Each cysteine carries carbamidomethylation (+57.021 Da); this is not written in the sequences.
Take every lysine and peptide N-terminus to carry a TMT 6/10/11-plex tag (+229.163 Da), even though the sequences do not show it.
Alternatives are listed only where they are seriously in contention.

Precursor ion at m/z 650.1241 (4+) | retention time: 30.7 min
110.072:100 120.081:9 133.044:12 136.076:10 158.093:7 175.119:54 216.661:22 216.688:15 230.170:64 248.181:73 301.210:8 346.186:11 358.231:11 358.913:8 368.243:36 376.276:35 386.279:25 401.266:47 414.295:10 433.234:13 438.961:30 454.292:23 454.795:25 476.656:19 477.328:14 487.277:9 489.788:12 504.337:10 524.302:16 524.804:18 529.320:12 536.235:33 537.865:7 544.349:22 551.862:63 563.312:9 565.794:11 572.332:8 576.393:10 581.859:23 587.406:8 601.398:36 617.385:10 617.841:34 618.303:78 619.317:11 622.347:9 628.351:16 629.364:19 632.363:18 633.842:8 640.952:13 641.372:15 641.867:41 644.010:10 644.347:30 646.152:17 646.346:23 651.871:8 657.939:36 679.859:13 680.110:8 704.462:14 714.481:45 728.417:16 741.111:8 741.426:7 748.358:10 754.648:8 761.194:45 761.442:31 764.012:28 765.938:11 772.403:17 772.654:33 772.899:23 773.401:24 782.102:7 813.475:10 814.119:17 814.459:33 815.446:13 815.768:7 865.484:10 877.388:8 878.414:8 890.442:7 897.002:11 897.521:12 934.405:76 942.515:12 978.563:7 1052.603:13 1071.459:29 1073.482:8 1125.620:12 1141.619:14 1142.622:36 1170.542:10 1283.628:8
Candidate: ALKPPHVILVHGEQNEMAR
Reliability: near certain, 99%
Modified residues: only the fixed ones
Theoretical neutral mass: 2596.4677 Da
Precursor mass error: -0.2 ppm
Explained intensity: 38%
Precursor neutral mass: 2596.467 Da
Order not fixed by the main ion series: P4-H6, Q14-E16, M17-A18
What each peak is: imm(H) 110.072; y1-NH3 158.093; y1 175.119; tag ion 230.170; b1 301.210; b6+++ 368.243; b3++ 386.279; b7+++ 401.266; b2 414.295; b8+++ 438.961; b9+++ 476.656; y9++ 536.235; b6++ 551.862; b7++ 601.398; b13+++ 617.385; b8++ 657.939; b9++ 714.481; b16+++ 741.111; b10++ 764.012; y7 877.388; y8 934.405; y9 1071.459; y10 1170.542; y11 1283.628

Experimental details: Sample from Rattus norvegicus. The sample: material: adenohypophysis; multiplexed conditions: negative control and GnRH (gonadorelin) treated. Enzyme: trypsin. The instrument was Q Exactive HF, and the fragmentation method was HCD.